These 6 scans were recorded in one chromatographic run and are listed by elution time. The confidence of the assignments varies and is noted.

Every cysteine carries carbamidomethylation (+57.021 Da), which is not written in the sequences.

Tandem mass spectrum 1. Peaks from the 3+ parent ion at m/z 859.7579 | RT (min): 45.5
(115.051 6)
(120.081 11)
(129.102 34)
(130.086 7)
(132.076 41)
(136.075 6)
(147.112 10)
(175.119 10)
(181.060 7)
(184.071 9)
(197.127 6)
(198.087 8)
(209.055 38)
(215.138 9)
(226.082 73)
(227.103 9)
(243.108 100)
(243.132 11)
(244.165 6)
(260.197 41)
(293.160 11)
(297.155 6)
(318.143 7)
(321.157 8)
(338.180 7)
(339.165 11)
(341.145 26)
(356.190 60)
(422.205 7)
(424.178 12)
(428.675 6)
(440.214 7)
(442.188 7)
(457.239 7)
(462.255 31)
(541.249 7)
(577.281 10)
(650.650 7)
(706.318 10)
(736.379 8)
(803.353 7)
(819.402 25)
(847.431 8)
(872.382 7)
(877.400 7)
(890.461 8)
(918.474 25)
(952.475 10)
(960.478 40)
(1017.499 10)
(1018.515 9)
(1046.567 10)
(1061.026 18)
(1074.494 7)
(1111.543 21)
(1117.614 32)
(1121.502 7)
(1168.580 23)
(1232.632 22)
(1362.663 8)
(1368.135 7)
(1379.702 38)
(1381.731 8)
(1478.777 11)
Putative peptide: AVAM(ox)MHQERKFNLSVIEDPSMK
Confidence in the match: low
Lower-ranked matches: AVAMM(ox)HQERKFNLSVIEDPSMK, low
Too few site-determining ions to place the modification firmly.
Organism: Homo sapiens | Measured neutral mass: 2576.252 Da
What each peak is, taking the likeliest candidate:
Imm-F: 120.081
y1-H2O: 129.102
y1-NH3: 130.086
y1: 147.112
y6: 706.318
y7: 819.402
y8: 918.474
y19++: 1168.580
y11: 1232.632
y12-NH3: 1362.663
y12: 1379.702

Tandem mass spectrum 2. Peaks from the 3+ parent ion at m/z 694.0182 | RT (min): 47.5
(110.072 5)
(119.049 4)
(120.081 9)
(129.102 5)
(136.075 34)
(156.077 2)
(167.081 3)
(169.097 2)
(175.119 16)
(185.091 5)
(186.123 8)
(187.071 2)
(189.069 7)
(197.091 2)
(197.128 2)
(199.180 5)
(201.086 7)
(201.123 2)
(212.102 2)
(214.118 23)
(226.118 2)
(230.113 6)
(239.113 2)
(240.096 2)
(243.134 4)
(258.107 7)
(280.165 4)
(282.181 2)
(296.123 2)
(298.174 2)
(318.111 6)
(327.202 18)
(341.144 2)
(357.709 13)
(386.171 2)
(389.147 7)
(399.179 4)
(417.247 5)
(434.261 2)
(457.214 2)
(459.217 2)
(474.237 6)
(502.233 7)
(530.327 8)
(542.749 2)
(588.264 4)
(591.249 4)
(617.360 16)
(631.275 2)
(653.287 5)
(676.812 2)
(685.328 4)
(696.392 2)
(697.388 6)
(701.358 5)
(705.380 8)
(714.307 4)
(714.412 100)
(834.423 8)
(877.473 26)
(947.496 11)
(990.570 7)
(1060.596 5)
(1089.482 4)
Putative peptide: MGEAIETTQQLYPSLLER isolated at M+1
Confidence in the match: high
Lower-ranked matches: n/a
Mods: none | Monoisotopic mass: 2078.0354 Da | Backbone bonds with an ion: 12 of 17 | Organism: Homo sapiens | Measured neutral mass: 2079.033 Da (M+1 peak)
What each peak is:
Imm-Y: 136.075
internal-PS-H2O: 167.081
y1: 175.119
internal-PS: 185.091
internal-GE: 187.071
b2: 189.069
internal-EA: 201.086
internal-SL: 201.123
internal-TQ-H2O: 212.102
internal-TQ: 230.113
internal-GEA-H2O: 240.096
internal-IE: 243.134
internal-GEA: 258.107
internal-PSL-H2O: 280.165
internal-PSL: 298.174
b3: 318.111
y6++: 357.709
b4: 389.147
y3: 417.247
internal-TTQQ: 459.217
a5: 474.237
b5: 502.233
y4: 530.327
y5: 617.360
b6: 631.275
y6-H2O: 696.392
y6-NH3: 697.388
b7-H2O: 714.307
y6: 714.412
y7: 877.473
y8: 990.570
b10: 1089.482

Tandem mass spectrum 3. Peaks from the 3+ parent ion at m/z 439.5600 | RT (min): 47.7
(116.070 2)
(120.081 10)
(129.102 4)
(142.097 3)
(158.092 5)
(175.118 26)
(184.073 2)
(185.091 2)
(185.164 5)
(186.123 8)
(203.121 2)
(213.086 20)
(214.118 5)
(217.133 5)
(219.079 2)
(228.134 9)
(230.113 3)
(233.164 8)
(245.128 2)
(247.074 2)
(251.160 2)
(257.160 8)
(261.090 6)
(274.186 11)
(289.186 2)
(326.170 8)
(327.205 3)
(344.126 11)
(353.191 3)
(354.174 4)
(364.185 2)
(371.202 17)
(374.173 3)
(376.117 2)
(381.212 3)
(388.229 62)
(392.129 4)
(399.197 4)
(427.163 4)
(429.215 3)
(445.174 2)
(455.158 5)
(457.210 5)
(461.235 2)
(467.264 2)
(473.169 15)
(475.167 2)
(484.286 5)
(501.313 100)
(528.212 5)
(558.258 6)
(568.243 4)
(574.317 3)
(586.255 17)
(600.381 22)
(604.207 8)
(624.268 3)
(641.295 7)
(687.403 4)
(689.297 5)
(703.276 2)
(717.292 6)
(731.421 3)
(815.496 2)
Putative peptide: LPDMEMVINVR
Confidence in the match: very high
Lower-ranked matches: n/a
Mods: none | Monoisotopic mass: 1315.6628 Da | Backbone bonds with an ion: 8 of 10 | Organism: Homo sapiens | Measured neutral mass: 1315.658 Da
What each peak is:
y1-NH3: 158.092
y1: 175.118
internal-PD-CO: 185.091
internal-NV-CO: 186.123
internal-PD: 213.086
internal-NV: 214.118
internal-DM-CO: 219.079
internal-IN: 228.134
internal-DM: 247.074
y4++: 251.160
y2-NH3: 257.160
internal-ME: 261.090
y2: 274.186
b3: 326.170
internal-PDM: 344.126
y3-NH3: 371.202
internal-DME: 376.117
y3: 388.229
internal-MEM: 392.129
a4: 429.215
b4: 457.210
internal-PDME: 473.169
y4-NH3: 484.286
y4: 501.313
a5: 558.258
b5-H2O: 568.243
b5: 586.255
y5: 600.381
internal-PDMEM: 604.207
a6: 689.297
internal-PDMEMV: 703.276
b6: 717.292
y6: 731.421

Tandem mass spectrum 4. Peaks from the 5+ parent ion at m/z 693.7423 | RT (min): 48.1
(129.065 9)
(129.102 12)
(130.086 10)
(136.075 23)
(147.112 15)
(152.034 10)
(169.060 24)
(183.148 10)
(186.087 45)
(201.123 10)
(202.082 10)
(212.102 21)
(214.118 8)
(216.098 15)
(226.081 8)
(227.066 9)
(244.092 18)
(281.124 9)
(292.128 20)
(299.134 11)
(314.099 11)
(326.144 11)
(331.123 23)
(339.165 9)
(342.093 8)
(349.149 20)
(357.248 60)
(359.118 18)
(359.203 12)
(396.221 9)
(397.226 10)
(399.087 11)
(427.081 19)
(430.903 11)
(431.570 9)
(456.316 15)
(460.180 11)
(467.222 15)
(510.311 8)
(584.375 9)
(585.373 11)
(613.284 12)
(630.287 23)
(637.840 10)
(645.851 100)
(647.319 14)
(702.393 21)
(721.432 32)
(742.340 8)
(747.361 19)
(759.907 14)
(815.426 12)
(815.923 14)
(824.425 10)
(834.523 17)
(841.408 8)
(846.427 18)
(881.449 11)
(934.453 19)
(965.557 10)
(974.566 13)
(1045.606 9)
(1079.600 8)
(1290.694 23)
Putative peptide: GQYQGLSQDPNSLSNLDQDLPNNMIHQVPIK isolated at M+1
Confidence in the match: high
Lower-ranked matches: n/a
Mods: none | Monoisotopic mass: 3462.6838 Da | Backbone bonds with an ion: 15 of 30 | Organism: Homo sapiens | Measured neutral mass: 3463.675 Da (M+1 peak)
What each peak is:
y1-H2O: 129.102
y1-NH3: 130.086
Imm-Y: 136.075
y1: 147.112
b2-NH3: 169.060
b2: 186.087
internal-LS: 201.123
internal-NS: 202.082
internal-PN: 212.102
internal-SQ: 216.098
internal-QD: 244.092
internal-PNS-H2O: 281.124
internal-QY: 292.128
internal-PNS: 299.134
internal-PNN: 326.144
internal-SQD: 331.123
b3: 349.149
y3: 357.248
internal-DQD: 359.118
y11+++: 430.903
y4: 456.316
b4-NH3: 460.180
y5: 584.375
b6-NH3: 630.287
y11++: 645.851
b6: 647.319
y12++: 702.393
y6: 721.432
y13++: 759.907
y14-NH3++: 815.426
y14-NH3++ M+1: 815.923
y7: 834.523
y15++: 881.449
y8: 965.557
y9: 1079.600
y11: 1290.694

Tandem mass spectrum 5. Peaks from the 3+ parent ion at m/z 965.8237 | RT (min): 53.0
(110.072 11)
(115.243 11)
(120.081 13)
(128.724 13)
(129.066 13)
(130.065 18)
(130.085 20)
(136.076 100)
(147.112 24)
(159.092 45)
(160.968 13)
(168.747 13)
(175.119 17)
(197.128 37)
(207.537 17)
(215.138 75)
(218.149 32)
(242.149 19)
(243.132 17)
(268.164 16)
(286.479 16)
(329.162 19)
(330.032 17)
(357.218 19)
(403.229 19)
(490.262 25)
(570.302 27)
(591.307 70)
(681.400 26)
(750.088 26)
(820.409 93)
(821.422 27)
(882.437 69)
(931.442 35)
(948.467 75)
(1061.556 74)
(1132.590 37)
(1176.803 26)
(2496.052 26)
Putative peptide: EISYENTQISRAIWAALQTQTSNAAK isolated at M+1
Confidence in the match: high
Lower-ranked matches: n/a
Mods: none | Monoisotopic mass: 2893.4570 Da | Backbone bonds with an ion: 10 of 25 | Organism: Homo sapiens | Measured neutral mass: 2894.449 Da (M+1 peak)
What each peak is:
y1-NH3: 130.085
Imm-Y: 136.076
y1: 147.112
Imm-W: 159.092
a2: 215.138
y2: 218.149
internal-QI: 242.149
b2: 243.132
internal-WAA: 329.162
y4: 403.229
y5: 490.262
y6: 591.307
y8: 820.409
y9-NH3: 931.442
y9: 948.467
y10: 1061.556
y11: 1132.590

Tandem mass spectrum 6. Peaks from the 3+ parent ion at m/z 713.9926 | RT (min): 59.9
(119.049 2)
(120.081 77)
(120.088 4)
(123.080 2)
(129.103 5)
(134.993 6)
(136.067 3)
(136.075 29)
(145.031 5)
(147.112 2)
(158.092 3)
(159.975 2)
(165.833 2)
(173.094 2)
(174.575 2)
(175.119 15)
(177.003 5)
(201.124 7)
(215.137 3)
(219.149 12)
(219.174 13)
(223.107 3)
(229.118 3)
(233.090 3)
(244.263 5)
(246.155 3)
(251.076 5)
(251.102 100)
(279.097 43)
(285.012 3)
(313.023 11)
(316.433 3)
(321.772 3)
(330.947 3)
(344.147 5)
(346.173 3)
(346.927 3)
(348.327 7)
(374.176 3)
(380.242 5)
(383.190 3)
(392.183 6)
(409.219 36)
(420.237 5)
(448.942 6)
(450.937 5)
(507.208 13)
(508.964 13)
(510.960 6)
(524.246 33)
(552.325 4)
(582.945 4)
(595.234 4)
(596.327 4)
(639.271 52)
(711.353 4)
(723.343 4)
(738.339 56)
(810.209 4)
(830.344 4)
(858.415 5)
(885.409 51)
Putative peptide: DYLDLTASNNFFVDDYAR isolated at M+1
Confidence in the match: high
Lower-ranked matches: n/a
Mods: none | Monoisotopic mass: 2137.9593 Da | Backbone bonds with an ion: 10 of 17 | Organism: Homo sapiens | Measured neutral mass: 2138.956 Da (M+1 peak)
What each peak is:
Imm-F: 120.081
Imm-Y: 136.075
y1-NH3: 158.092
internal-TA: 173.094
y1: 175.119
internal-LD-CO: 201.124
internal-LT: 215.137
internal-LD: 229.118
y2: 246.155
a2: 251.102
b2: 279.097
b3: 392.183
y3: 409.219
b4: 507.208
y4: 524.246
y5: 639.271
y6: 738.339
y7: 885.409

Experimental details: This one is from Homo sapiens. The protein sample was treated with trypsin for digestion. MS2 fragmentation method: HCD.